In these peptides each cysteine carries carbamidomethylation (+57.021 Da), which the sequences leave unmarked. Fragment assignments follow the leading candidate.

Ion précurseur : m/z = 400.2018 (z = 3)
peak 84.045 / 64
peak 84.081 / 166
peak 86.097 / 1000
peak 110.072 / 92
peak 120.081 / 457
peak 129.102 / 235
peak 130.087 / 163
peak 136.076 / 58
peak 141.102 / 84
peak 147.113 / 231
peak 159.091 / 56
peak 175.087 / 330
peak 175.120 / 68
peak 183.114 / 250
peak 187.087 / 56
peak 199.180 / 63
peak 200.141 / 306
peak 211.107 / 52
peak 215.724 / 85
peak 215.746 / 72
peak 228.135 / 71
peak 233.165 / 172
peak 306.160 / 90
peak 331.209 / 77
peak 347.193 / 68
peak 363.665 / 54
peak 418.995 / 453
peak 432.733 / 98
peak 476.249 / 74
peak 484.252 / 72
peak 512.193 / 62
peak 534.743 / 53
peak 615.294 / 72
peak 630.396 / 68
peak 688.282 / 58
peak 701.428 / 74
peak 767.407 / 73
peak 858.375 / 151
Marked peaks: immonium L/I 86.10, a2 200.14, y1-H2O 129.10, y1 147.11, immonium K-NH3 84.08, y1-NH3 130.09, y7 858.38, immonium H 110.07, y4 484.25, y5 615.29, b2 228.14, y3 347.19, immonium E-H2O 84.05, DQMH internal 512.19, y6-NH3 2+ 363.67, y9-NH3 2+ 534.74, b2-NH3 211.11
What it could be:
- LNLDQMHAEK | 99%
Elemental formula: C50H83N15O17S; Calculated monoisotopic mass: 1197.5812 Da; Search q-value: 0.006; Order taken from the database: L1-N2, D4-Q5, A8-E9

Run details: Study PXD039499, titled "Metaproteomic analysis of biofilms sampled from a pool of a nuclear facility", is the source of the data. Experimental condition: organism: biofilm bacterial community (Sphingomonas, Caulobacter, Acidovorax); material: biofilm scraped from pool wall; setting: storage pool for radioactive materials in a nuclear facility. Enzymatic digestion was performed using trypsin. Instrument used: Q Exactive HF.